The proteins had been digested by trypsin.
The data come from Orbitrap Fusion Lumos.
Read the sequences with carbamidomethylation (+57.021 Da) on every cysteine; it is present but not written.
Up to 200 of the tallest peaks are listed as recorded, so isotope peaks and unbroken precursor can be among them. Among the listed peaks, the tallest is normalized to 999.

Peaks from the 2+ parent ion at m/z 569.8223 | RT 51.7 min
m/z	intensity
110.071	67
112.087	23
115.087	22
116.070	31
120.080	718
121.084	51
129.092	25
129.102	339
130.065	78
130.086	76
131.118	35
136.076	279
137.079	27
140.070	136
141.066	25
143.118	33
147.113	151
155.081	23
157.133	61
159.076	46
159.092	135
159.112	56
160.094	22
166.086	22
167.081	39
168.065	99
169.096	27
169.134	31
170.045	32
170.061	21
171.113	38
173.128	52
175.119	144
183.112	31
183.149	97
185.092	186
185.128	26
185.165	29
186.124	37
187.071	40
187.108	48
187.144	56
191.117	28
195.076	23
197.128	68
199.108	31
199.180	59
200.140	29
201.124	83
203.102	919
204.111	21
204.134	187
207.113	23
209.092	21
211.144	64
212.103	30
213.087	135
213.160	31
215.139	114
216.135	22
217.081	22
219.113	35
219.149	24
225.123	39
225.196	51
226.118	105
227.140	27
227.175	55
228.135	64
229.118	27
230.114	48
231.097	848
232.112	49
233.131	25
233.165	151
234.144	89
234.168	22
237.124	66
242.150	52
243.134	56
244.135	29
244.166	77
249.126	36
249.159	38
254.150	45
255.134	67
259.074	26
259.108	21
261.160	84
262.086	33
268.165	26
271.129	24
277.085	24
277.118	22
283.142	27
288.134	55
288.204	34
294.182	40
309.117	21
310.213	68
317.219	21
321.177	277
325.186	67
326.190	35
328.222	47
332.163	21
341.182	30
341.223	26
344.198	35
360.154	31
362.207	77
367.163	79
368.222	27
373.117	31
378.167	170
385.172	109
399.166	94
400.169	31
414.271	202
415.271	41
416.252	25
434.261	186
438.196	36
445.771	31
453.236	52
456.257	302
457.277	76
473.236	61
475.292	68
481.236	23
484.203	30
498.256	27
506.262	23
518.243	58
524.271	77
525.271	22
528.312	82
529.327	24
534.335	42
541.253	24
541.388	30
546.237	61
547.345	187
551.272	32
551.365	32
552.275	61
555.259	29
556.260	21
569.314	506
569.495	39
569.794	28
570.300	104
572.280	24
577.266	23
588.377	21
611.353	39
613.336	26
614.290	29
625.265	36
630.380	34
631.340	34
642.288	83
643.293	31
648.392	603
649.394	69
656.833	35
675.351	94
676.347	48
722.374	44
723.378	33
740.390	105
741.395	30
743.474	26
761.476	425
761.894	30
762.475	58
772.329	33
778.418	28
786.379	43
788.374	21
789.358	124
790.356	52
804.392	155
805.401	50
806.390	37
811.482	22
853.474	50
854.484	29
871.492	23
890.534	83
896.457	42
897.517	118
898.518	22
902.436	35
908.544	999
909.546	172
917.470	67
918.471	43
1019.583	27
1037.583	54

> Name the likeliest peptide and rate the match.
{"TEFLTLLSSK": "high, 99%"}

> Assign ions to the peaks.
imm. F 120.08 | imm. F 13C 121.08 | y1-18 129.10 | y1-17 130.09 | y1 147.11 | LS-28 internal 173.13 | LS-18 internal 183.11 | LT-28 internal 187.14 | LT-18 internal 197.13 | LL-28 internal 199.18 | LS internal 201.12 | a2 203.10 | b2-18 213.09 | LT internal 215.14 | y2-18 216.14 | LL internal 227.18 | b2 231.10 | FL-28 internal 233.17 | y2 234.14 | FL-28 internal 13C 234.17 | EF-18 internal 259.11 | FL internal 261.16 | EF internal 277.12 | LTL-18 internal 310.21 | y3 321.18 | LTL internal 328.22 | FLT-18 internal 344.20 | b3-18 360.15 | FLT internal 362.21 | b3 378.17 | y4-18 416.25 | y4 434.26 | y8-18^2 445.77 | b4-18 473.24 | FLTL internal 475.29 | y5 547.35 | y6-18 630.38 | y6 648.39 | y6 13C 649.39 | y7 761.48 | y7 13C 762.48 | y8-18 890.53 | y8 908.54 | y8 13C 909.55 | y9-18 1019.58 | y9 1037.58

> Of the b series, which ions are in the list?
b2 and b3.

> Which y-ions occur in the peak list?
y1, y2, y3, y4, y5, y6, y7, y8 and y9.